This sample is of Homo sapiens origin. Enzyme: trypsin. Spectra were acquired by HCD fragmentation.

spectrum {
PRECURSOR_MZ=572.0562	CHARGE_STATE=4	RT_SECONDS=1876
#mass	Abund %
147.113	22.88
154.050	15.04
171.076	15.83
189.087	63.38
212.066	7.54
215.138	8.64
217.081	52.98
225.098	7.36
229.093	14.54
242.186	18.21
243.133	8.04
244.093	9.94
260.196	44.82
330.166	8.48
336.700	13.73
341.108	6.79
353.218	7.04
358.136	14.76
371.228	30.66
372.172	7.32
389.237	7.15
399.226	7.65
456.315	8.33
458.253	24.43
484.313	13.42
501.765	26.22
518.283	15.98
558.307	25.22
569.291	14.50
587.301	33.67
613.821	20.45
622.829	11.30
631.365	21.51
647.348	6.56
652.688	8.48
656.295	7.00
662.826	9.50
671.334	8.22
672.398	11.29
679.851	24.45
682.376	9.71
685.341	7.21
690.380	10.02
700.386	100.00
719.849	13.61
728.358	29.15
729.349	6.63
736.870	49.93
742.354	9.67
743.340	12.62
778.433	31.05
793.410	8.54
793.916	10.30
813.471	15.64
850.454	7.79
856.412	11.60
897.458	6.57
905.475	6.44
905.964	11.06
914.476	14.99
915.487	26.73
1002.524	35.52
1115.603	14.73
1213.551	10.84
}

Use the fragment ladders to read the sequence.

The precursor sits at m/z 572.0562 with charge 4+, so the neutral mass is 2284.196 Da.

y ions: C-terminus first, starting mass water plus a proton (19.018):
y1 147.113: +128.095 = K
y2 260.196: +113.083 = L/I
y3 389.237: +129.041 = E
y4 518.283: +129.046 = E
y5 631.365: +113.082 = L/I
y6 778.433: +147.068 = F
y7 915.487: +137.054 = H
y8 1002.524: +87.037 = S
y9 1115.603: +113.079 = L/I
From the last y ion to the intact peptide (MH+): 1169.60 = a gap (residues unknown)

Reading from the N-terminal end, the b series starts at a proton (1.007):
b2 217.081: +216.074 = possibly D + T, or E + S
b3 330.166: +113.085 = L/I
b5 587.301: +257.135 = possibly A + W, or E + K, or R + T
b6 700.386: +113.085 = L/I
b7 813.471: +113.085 = L/I

Given the precursor mass, the b ion at 813.471 and the y ion at 1115.603 break bonds that are 357.14 apart: a gap (residues unknown)

Putting the steps together: [216.074 Da]L[257.135 Da]LL[357.14 Da]LSHFLEELK. This is not a full sequence. Any L could be I.

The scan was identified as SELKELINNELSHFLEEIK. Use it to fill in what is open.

SE accounts for the 216.074 gap (calc. 216.075).
KE accounts for the 257.135 gap (calc. 257.138).
NNE accounts for the 357.14 gap (calc. 357.128).
Peptide mass: 2284.195 Da (calculated).

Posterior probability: 99%
Fragment ions: 147.113 is y1, 189.087 is a2, 215.138 is internal-EL-CO, 217.081 is b2, 225.098 is internal-SH, 229.093 is internal-NN, 242.186 is y2-H2O, 243.133 is internal-EL, 244.093 is internal-NE, 260.196 is y2, 330.166 is b3, 358.136 is internal-NNE, 371.228 is y3-H2O, 389.237 is y3, 484.313 is internal-LKEL, 501.765 is y8 2+, 518.283 is y4, 558.307 is y9 2+, 569.291 is b5-H2O, 587.301 is b5, 613.821 is y10-H2O 2+, 622.829 is y10 2+, 631.365 is y5, 652.688 is y16 3+, 671.334 is y11-NH3 2+, 679.851 is y11 2+, 682.376 is b6-H2O, 690.380 is y17 3+, 700.386 is b6, 728.358 is y12-NH3 2+, 736.870 is y12 2+, 778.433 is y6, 793.410 is y13 2+, 793.916 is y13 2+ isotope, 813.471 is b7, 905.475 is y15-H2O 2+, 905.964 is y15-NH3 2+, 914.476 is y15 2+, 915.487 is y7, 1002.524 is y8, 1115.603 is y9